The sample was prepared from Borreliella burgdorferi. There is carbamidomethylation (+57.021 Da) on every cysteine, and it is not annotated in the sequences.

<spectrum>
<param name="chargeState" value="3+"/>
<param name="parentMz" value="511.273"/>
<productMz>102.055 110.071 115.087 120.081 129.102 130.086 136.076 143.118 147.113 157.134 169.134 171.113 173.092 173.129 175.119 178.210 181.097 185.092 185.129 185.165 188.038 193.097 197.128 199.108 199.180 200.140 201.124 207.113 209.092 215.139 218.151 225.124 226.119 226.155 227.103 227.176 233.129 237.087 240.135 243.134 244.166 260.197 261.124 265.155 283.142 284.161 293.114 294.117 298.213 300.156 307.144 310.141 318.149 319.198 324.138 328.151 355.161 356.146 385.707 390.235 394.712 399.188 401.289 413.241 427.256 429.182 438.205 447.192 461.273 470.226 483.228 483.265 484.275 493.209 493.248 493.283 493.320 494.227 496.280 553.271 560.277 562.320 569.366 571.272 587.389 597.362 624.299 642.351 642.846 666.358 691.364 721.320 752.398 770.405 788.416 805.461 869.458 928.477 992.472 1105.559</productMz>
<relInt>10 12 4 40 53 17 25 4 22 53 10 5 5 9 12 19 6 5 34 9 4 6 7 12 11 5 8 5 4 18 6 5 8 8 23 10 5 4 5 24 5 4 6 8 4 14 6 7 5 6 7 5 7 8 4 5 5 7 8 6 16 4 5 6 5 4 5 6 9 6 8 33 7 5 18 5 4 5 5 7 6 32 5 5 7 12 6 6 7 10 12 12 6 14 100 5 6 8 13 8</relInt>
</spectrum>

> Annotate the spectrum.
E immonium (102.055), y1-18 (129.102), y1-17 (130.086), y1 (147.113), a2 (157.134), b2 (185.129), y2-18 (200.140), y2-17 (201.124), y2 (218.151), b3 (298.213), int(ELG) (300.156), int(PET-18) (310.141), int(LGM[Oxidation]) (318.149), y3 (319.198), int(PET) (328.151), y8-18^2 (385.707), y4 (390.235), y8^2 (394.712), int(PETA) (399.188), int(LELG) (413.241), b4 (427.256), int(ELGM[Oxidation]) (447.192), y5 (461.273), int(PETAA) (470.226), y6 (562.320), a6 (569.366), int(PETAAT) (571.272), b6 (597.362), y7 (691.364), y8-18 (770.405), y8 (788.416), y10-64 (928.477), y10 (992.472), y11 (1105.559)

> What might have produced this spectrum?
ALLELGM[Oxidation]PETAATAK
Posterior probability: 99%

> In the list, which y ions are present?
y1, y2, y3, y4, y5, y6, y7, y8, y10 and y11.